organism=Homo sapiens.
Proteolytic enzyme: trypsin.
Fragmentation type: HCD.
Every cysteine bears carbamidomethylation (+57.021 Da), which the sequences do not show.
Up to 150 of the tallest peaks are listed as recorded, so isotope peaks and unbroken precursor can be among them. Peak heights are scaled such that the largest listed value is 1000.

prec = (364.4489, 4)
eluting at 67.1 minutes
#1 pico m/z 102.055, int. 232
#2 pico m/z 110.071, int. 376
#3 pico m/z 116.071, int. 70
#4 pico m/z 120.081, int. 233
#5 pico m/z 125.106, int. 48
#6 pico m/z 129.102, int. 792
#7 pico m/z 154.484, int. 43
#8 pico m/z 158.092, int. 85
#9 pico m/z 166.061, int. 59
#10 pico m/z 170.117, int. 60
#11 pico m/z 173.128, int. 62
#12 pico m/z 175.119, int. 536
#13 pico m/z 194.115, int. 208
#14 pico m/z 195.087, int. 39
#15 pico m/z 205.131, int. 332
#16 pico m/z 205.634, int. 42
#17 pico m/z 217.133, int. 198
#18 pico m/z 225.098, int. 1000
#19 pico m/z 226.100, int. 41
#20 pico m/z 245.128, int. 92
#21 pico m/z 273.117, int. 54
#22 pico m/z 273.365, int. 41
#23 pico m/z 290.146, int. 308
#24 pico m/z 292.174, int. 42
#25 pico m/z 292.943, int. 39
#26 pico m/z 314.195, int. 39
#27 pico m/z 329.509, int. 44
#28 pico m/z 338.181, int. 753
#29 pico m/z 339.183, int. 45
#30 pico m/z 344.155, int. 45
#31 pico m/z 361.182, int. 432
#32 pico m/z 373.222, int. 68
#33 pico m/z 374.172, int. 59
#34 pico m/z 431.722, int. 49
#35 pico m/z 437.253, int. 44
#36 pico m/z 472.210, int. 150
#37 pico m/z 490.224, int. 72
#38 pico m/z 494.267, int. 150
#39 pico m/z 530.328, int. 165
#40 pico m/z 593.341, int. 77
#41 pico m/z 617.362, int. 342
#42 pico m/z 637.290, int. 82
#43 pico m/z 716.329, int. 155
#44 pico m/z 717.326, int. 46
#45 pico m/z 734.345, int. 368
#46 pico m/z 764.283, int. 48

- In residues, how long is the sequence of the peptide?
  13 amino acid residues.

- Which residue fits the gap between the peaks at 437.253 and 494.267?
  The residue matching the gap of 57.014 is glycine (G), residue mass 57.021.

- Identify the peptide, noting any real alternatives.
  SHLVGVKPFEADR
Reliability: 99%

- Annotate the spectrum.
  175.119: y1 +R
290.146: y2 +D
361.182: y3 +A
490.224: y4 +E
637.290: y5 +F
734.345: y6 +P
431.722: y7++ +K
225.098: b2 +SH
338.181: b3 +L
437.253: b4 +V
494.267: b5 +G
593.341: b6 +V
158.092: y1-NH3
273.117: y2-NH3
344.155: y3-NH3
472.210: y4-H2O
716.329: y6-H2O
217.133: internal-PF-CO
245.128: internal-PF
373.222: internal-KPF
374.172: internal-PFE
102.055: imm E
110.071: imm H
120.081: imm F
226.100: b2 iso1
339.183: b3 iso1
717.326: y6-H2O iso1

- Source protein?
  Protein transport protein Sec16A (SEC16A, O15027), residues 616 to 628.

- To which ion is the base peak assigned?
  The peak at m/z 225.098 comes from b2, that is, the first 2 residues (SH), charge 1+.

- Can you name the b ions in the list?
  b2, b3, b4, b5 and b6.

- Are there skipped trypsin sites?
  Zero missed sites.